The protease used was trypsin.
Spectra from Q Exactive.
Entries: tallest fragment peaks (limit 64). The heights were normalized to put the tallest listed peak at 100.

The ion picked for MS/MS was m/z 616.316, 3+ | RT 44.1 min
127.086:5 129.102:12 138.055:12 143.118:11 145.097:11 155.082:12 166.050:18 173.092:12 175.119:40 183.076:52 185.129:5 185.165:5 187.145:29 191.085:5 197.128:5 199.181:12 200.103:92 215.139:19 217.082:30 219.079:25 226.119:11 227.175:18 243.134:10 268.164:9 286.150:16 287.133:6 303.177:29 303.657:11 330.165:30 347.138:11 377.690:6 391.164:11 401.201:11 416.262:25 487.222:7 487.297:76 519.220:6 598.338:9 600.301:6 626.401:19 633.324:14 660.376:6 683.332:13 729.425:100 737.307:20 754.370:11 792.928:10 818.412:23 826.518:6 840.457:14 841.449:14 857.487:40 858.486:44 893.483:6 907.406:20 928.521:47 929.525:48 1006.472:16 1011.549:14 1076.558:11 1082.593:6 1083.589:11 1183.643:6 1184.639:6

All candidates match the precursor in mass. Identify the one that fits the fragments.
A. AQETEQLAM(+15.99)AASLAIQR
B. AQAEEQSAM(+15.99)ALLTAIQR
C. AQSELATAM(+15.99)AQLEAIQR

C

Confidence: firm
Explained peaks:
145.097  internal AT-CO
155.082  internal AT-H2O
173.092  internal AT
175.119  y1
183.076  b2-NH3
185.129  internal LA
191.085  internal AM(+15.99)-CO
200.103  b2
215.139  internal EL-CO
217.082  internal SE
219.079  internal AM(+15.99)
243.134  internal EL
286.150  y2-NH3
287.133  b3
303.177  y2
330.165  internal SEL
347.138  internal M(+15.99)AQ
391.164  internal ATAM(+15.99)
401.201  internal SELA
416.262  y3
487.297  y4
598.338  y5-H2O
600.301  b6
683.332  b7-H2O
729.425  y6
754.370  b8-H2O
840.457  y7-NH3
857.487  y7
858.486  y7 M+1
928.521  y8
929.525  y8 M+1
1082.593  y10-CH4SO
1183.643  y11-CH4SO
1184.639  y11-CH4SO M+1